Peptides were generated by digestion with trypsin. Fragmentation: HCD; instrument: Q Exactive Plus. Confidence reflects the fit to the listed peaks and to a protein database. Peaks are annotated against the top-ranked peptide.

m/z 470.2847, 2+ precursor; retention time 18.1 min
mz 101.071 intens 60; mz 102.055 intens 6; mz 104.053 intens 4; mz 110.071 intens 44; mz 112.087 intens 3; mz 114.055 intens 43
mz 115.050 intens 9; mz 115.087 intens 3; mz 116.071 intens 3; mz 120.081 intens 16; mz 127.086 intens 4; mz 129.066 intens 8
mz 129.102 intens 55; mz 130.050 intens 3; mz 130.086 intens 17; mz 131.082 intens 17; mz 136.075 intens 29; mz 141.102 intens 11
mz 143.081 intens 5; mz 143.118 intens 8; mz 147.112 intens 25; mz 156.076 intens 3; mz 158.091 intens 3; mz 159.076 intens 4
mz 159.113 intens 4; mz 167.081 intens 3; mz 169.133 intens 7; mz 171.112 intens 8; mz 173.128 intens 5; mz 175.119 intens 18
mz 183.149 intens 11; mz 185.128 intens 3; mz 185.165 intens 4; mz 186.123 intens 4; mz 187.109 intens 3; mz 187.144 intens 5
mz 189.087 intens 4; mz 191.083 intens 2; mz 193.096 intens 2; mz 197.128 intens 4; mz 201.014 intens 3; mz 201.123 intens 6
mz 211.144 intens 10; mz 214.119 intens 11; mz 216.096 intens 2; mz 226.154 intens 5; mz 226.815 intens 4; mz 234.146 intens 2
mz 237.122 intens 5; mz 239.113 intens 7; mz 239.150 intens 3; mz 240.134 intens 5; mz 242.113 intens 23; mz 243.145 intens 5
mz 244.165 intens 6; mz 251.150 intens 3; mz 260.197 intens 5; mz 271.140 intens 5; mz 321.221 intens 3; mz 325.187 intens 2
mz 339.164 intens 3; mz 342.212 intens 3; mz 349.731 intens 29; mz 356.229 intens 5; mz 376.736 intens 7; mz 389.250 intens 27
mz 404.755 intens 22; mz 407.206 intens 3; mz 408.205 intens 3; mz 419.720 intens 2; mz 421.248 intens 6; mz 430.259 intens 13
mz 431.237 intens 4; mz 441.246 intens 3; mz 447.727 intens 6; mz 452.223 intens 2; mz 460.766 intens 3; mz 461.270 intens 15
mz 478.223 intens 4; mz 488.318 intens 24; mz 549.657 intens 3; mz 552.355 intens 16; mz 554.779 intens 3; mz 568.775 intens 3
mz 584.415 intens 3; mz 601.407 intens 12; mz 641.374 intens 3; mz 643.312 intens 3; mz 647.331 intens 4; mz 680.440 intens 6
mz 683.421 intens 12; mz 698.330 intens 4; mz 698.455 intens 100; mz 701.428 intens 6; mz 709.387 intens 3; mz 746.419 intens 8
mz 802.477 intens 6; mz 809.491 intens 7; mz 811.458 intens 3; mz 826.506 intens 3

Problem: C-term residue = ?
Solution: Lysine, i.e. K.

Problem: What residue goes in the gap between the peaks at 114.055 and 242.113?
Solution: The peaks are 128.058 apart, matching glutamine (Q) with residue mass 128.059.

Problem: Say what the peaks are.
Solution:
* 147.112 = y1
* 389.250 = y2
* 488.318 = y3
* 601.407 = y4
* 698.455 = y5
* 349.731 = y5²⁺
* 826.506 = y6
* 114.055 = b1
* 242.113 = b2
* 339.164 = b3
* 129.102 = y1-H2O
* 130.086 = y1-NH3
* 809.491 = y6-NH3
* 214.119 = a2
* 101.071 = imm. Q

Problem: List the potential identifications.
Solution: (+42.01)-AQPLVK(+114.04)K (confident, 99%)